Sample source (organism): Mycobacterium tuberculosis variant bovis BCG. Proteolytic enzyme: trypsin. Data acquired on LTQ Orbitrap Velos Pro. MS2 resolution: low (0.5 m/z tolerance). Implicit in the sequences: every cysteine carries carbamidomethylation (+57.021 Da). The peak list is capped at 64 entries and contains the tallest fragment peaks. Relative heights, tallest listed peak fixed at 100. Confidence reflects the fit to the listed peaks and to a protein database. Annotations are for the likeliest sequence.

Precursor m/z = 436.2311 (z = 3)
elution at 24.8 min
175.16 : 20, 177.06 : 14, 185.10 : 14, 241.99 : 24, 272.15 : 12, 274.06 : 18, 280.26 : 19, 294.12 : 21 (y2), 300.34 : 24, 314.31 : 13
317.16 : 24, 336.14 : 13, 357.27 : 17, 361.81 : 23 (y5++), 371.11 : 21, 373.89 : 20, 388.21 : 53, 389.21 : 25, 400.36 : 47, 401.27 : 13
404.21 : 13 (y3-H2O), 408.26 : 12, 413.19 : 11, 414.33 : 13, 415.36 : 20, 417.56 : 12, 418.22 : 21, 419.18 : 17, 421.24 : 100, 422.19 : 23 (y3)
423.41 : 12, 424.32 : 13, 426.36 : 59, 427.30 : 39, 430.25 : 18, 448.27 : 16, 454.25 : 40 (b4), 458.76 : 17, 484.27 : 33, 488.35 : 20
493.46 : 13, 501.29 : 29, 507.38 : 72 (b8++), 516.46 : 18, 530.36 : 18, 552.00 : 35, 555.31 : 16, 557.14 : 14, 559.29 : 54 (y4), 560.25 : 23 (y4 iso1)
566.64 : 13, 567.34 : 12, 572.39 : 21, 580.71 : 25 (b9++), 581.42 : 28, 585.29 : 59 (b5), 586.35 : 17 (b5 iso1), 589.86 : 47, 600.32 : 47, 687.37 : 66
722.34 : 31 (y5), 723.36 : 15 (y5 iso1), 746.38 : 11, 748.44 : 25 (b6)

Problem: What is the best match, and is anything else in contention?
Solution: RLPSMYHQFK
Match confidence: 99%
Could also be: n/a